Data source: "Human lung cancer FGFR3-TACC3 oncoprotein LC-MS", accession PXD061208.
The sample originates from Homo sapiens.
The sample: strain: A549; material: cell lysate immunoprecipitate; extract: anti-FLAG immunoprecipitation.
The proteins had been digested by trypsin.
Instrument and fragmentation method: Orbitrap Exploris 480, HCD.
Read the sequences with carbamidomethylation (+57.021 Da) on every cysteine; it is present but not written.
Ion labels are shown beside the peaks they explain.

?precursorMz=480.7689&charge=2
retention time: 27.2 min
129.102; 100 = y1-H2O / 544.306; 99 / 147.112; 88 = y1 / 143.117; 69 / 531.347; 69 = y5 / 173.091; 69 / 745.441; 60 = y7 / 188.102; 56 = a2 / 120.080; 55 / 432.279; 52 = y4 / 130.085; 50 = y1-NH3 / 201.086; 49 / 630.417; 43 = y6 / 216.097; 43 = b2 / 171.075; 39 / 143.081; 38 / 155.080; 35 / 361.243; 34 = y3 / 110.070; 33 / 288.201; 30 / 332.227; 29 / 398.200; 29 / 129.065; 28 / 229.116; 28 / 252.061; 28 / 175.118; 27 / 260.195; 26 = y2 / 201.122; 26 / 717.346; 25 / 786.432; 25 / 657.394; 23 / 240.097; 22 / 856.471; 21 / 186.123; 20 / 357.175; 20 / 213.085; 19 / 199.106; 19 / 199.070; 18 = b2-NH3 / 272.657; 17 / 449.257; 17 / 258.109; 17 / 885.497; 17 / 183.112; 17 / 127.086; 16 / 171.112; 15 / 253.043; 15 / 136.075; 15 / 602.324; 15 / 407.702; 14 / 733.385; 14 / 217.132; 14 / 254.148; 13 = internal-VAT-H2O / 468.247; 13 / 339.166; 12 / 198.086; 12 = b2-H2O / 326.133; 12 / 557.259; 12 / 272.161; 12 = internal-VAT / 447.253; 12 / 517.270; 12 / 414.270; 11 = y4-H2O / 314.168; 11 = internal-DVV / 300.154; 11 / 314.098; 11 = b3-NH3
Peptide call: NTDVVATLK
Est. probability: 0.99
Formula: C41H73N11O15
Calculated monoisotopic mass: 959.5288 Da
Matched intensity: 37%
Bond coverage: 7 of 8
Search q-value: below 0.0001
Protein match: Hepatoma-derived growth factor-related protein 2 (HDGFL2, Q7Z4V5)
Observed mass: 959.523 Da
Probably co-isolated: AEVEQVELPDGKK, charge 3, m/z 481.25; its peaks: b2 201.086, b3 300.154, y3 332.227, y4 447.253, y5 544.306, y7 786.432, y8 885.497